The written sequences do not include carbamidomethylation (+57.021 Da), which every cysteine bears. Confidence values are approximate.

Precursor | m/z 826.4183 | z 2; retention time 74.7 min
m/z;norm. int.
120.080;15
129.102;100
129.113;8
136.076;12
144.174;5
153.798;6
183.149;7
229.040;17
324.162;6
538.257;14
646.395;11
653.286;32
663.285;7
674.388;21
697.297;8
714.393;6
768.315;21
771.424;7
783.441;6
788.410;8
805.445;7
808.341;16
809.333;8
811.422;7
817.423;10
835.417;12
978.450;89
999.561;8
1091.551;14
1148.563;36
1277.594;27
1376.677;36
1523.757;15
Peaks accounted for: 538.257 -> y4, 653.286 -> y5 +D, 768.315 -> y6 +N[Deamidated], 978.450 -> y8 +PI, 1091.551 -> y9 +L, 1148.563 -> y10 +G, 1277.594 -> y11 +E, 1376.677 -> y12 +V, 1523.757 -> y13 +F, 674.388 -> b6, 999.561 -> b9 +PIN[Deamidated], 646.395 -> a6, 817.423 -> precursor-H2O++, 120.080 -> imm F, 129.113 -> imm R
Candidate: KFVEGLPIN[Deamidated]DFSRE (99%)
Modified residues: deamidation on N9 | Calculated mass: 1650.8253 Da | Backbone bonds with an ion: 9 of 13 | Protein match: Malate dehydrogenase, cytoplasmic (MDH1, P40925) | Protein positions: 298-311 | Species: Homo sapiens

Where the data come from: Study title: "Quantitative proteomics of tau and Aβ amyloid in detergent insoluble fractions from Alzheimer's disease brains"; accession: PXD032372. The analysed material came from Homo sapiens. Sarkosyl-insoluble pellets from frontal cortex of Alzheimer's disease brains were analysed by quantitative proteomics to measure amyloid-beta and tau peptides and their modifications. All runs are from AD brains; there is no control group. Experimental condition: material: frontal cortex; clinical group: Alzheimer's disease. The peptides come from proteins digested with Lys-N. Mass spectrometer Orbitrap Eclipse, fragmentation HCD.